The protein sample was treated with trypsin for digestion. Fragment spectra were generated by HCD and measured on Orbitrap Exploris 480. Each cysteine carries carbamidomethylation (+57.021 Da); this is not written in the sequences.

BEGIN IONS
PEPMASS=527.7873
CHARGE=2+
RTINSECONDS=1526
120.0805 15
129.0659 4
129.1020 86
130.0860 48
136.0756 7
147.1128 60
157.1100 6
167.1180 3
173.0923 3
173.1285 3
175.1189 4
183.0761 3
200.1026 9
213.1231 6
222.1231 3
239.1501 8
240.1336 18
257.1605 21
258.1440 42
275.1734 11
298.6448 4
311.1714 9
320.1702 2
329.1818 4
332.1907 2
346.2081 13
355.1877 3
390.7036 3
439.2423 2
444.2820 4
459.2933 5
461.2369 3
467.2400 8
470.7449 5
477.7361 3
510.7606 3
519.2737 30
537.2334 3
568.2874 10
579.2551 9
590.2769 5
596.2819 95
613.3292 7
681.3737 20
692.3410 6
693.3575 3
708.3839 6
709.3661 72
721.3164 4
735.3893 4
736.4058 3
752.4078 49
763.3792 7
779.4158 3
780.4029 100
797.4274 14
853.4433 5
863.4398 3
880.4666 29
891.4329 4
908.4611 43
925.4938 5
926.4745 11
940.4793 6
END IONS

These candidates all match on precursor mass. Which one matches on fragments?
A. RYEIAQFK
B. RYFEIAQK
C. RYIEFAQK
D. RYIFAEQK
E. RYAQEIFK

B, i.e. RYFEIAQK. A count of matched b and y ions gives 4 for A, 13 for B, 10 for C, 7 for D and 5 for E.

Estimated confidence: 99%
Peak labels:
m/z 120.0805: immonium F
m/z 129.1020: y1-H2O
m/z 130.0860: y1-NH3
m/z 136.0756: immonium Y
m/z 147.1128: y1
m/z 200.1026: internal AQ
m/z 257.1605: y2-H2O
m/z 258.1440: y2-NH3
m/z 275.1734: y2
m/z 298.6448: b4^2
m/z 320.1702: b2
m/z 329.1818: y3-NH3
m/z 346.2081: y3
m/z 355.1877: b5^2
m/z 390.7036: b6^2
m/z 439.2423: a3
m/z 459.2933: y4
m/z 461.2369: internal FEIA
m/z 467.2400: b3
m/z 519.2737: p-NH3^2
m/z 568.2874: a4
m/z 579.2551: b4-NH3
m/z 596.2819: b4
m/z 681.3737: a5
m/z 692.3410: b5-NH3
m/z 709.3661: b5
m/z 752.4078: a6
m/z 763.3792: b6-NH3
m/z 780.4029: b6
m/z 880.4666: a7
m/z 891.4329: b7-NH3
m/z 908.4611: b7